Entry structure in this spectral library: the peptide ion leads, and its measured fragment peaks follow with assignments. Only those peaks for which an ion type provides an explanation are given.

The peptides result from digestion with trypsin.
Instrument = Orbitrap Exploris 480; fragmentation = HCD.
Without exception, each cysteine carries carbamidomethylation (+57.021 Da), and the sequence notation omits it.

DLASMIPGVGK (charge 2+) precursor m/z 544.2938
- 104.053 (Intensität 37) [M immonium]
- 129.102 (Intensität 53) [y1-H2O]
- 147.112 (Intensität 33) [y1]
- 159.076 (Intensität 51) [internal-AS]
- 201.123 (Intensität 1000) [a2]
- 204.134 (Intensität 82) [y2]
- 229.118 (Intensität 558) [b2]
- 254.149 (Intensität 83) [internal-PGV]
- 272.106 (Intensität 39) [internal-ASM-H2O]
- 290.116 (Intensität 33) [internal-ASM]
- 300.155 (Intensität 123) [b3]
- 369.175 (Intensität 62) [b4-H2O]
- 387.187 (Intensität 43) [b4]
- 457.276 (Intensität 728) [y5]
- 500.214 (Intensität 44) [b5-H2O]
- 570.360 (Intensität 151) [y6]
- 701.401 (Intensität 113) [y7]
- 788.432 (Intensität 323) [y8]
- 841.463 (Intensität 38) [y9-H2O]
- 859.468 (Intensität 329) [y9]
Conf.: 99%

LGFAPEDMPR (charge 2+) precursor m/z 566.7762
- 102.055 (Intensität 55) [E immonium]
- 120.081 (Intensität 785) [F immonium]
- 171.113 (Intensität 92) [b2]
- 175.119 (Intensität 114) [y1]
- 272.170 (Intensität 45) [y2]
- 276.133 (Intensität 60) [internal-GFA]
- 318.181 (Intensität 287) [b3]
- 361.223 (Intensität 66) [a4]
- 372.670 (Intensität 374) [y6^2]
- 389.217 (Intensität 46) [b4]
- 403.212 (Intensität 114) [y3]
- 408.189 (Intensität 53) [y7^2]
- 518.238 (Intensität 72) [y4]
- 647.278 (Intensität 54) [y5]
- 744.333 (Intensität 1000) [y6]
- 815.370 (Intensität 228) [y7]
- 962.439 (Intensität 77) [y8]
- 1019.460 (Intensität 177) [y9]
Conf.: 99%

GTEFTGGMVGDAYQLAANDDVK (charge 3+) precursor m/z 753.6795
- 101.071 (Intensität 233) [Q immonium]
- 102.055 (Intensität 136) [E immonium]
- 120.081 (Intensität 88) [F immonium]
- 136.076 (Intensität 985) [Y immonium]
- 141.066 (Intensität 122) [b2-H2O]
- 147.112 (Intensität 157) [y1]
- 157.133 (Intensität 180) [internal-LA-CO]
- 159.076 (Intensität 114) [b2]
- 185.128 (Intensität 123) [internal-LA]
- 246.181 (Intensität 133) [y2]
- 270.108 (Intensität 195) [b3-H2O]
- 288.118 (Intensität 120) [b3]
- 292.129 (Intensität 125) [internal-YQ]
- 478.242 (Intensität 136) [y9-H2O^2]
- 518.225 (Intensität 86) [b5-H2O]
- 536.233 (Intensität 92) [b5]
- 590.276 (Intensität 201) [y5]
- 661.314 (Intensität 621) [y6]
- 732.351 (Intensität 1000) [y7]
- 845.436 (Intensität 663) [y8]
- 862.372 (Intensität 93) [b9-H2O]
- 956.472 (Intensität 191) [y9-NH3]
- 973.495 (Intensität 226) [y9]
- 1105.459 (Intensität 119) [b12-H2O]
- 1123.469 (Intensität 209) [b12]
- 1136.558 (Intensität 108) [y10]
- 1379.649 (Intensität 148) [y13]
Conf.: 99%